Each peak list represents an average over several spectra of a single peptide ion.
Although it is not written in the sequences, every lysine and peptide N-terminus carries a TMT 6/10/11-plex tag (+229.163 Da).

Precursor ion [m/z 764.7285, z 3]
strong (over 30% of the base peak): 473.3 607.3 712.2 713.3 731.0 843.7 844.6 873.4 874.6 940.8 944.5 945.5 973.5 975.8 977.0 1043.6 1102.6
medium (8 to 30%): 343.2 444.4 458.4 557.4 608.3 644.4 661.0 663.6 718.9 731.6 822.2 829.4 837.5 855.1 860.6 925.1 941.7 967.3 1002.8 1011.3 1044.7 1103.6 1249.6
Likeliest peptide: LDVSSLEEFVAEHYTAPR 0.99
Formula: C100[13C]4H159N24[15N]O33 | Matched intensity: 59% | Backbone bonds with an ion: 13 of 17 | Order taken from the database: L1-D2, E12-H13, T15-A16, P17-R18
Peak identities:
- y3 or b1, 343.2
- y4, 444.4
- b2, 458.4
- b3, 557.4
- y5, 607.3
- y5 M+1, 608.3
- b4, 644.4
- b5, 731.6
- b13²⁺, 843.7
- b6, 844.6
- y7, 873.4
- b14²⁺, 925.1
- y8, 944.5
- y8 M+1, 945.5
- b7, 973.5
- b15²⁺ or y17²⁺, 975.8
- b16²⁺, 1011.3
- y9, 1043.6
- y9 M+1, 1044.7
- b8, 1102.6
- b8 M+1, 1103.6
- b9, 1249.6

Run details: Taxon: Zea mays. The peptide ions were fragmented by CID. Expect fragment mass errors of up to 0.5 m/z.